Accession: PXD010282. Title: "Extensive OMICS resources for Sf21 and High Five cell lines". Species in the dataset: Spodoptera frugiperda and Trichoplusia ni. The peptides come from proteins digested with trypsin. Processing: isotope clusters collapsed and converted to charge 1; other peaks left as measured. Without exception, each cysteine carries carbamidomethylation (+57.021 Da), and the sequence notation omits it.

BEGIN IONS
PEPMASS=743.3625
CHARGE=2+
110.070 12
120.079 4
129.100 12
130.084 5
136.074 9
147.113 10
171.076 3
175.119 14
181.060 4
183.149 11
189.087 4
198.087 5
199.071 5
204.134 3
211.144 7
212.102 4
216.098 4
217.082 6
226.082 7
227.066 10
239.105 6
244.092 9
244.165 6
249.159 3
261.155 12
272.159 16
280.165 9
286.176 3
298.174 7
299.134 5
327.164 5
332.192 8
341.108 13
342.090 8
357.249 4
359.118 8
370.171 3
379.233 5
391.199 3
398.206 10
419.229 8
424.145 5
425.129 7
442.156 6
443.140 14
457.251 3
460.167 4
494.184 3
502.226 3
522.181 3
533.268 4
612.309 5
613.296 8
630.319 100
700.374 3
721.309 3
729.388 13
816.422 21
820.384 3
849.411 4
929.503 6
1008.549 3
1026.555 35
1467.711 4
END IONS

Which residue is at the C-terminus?
Lysine [K].

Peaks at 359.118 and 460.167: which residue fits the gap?
Gap of 101.049 observed, consistent with residue mass 101.048 for threonine (T).

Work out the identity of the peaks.
y1 +K 147.113; y2 +G 204.134; y3 +G 261.155; y4 +A 332.192; y5 +S 419.229; y6 +N 533.268; y7 +P 630.319; y8 +V 729.388; y9 +S 816.422; y10 +L 929.503; y11 +P 1026.555; b2 +QD 244.092; b3 +D 359.118; b4 +T 460.167; y1-17 130.084; y7-18 612.309; y7-17 613.296; y11-18 1008.549; b2-18 226.082; b2-17 227.066; b3-18 341.108; b3-17 342.090; b4-18 442.156; b4-17 443.140; a2 216.098; int PL-28 183.149; int DT-28 189.087; int DT-18 199.071; int PL 211.144; int PN 212.102; int DT 217.082; int PLS-18 280.165; int PLS 298.174; int PNS 299.134; int PNSA 370.171

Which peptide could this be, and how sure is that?
QDDTPLSVPNSAGGK
P(correct): 0.99
Competing matches: none

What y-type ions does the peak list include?
y1, y2, y3, y4, y5, y6, y7, y8, y9, y10 and y11.

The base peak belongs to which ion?
The ion y7 accounts for m/z 630.319: the last 7 residues (PNSAGGK), charge 1+.